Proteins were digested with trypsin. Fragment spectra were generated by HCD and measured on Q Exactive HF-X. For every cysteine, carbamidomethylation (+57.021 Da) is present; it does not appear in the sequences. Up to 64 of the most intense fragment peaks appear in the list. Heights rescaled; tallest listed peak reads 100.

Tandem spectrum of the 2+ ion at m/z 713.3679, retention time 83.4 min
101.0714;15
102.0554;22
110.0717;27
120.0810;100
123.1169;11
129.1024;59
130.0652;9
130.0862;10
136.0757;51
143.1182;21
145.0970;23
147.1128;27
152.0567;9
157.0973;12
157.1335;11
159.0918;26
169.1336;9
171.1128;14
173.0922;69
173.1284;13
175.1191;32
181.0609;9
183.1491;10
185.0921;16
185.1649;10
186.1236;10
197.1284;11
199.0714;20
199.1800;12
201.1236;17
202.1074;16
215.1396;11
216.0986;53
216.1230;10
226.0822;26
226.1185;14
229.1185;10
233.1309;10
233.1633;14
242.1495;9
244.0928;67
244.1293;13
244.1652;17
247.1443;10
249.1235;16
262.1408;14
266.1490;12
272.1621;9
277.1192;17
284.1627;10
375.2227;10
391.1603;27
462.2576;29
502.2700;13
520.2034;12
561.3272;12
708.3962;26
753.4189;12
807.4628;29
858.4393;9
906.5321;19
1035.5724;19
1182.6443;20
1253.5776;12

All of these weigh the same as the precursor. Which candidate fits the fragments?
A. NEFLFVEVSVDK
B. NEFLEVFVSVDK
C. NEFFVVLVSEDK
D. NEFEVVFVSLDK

Chosen: D (NEFEVVFVSLDK). Matches among the b and y ions: 6 for A, 6 for B, 6 for C and 13 for D.

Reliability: 99%
Peaks accounted for: 102.0554 is imm E, 120.0810 is imm F, 129.1024 is y1-H2O, 130.0862 is y1-NH3, 147.1128 is y1, 216.0986 is a2, 226.0822 is b2-H2O, 244.0928 is b2, 244.1293 is y2-H2O, 262.1408 is y2, 375.2227 is y3, 391.1603 is b3, 462.2576 is y4, 520.2034 is b4, 561.3272 is y5, 708.3962 is y6, 807.4628 is y7, 906.5321 is y8, 1035.5724 is y9, 1182.6443 is y10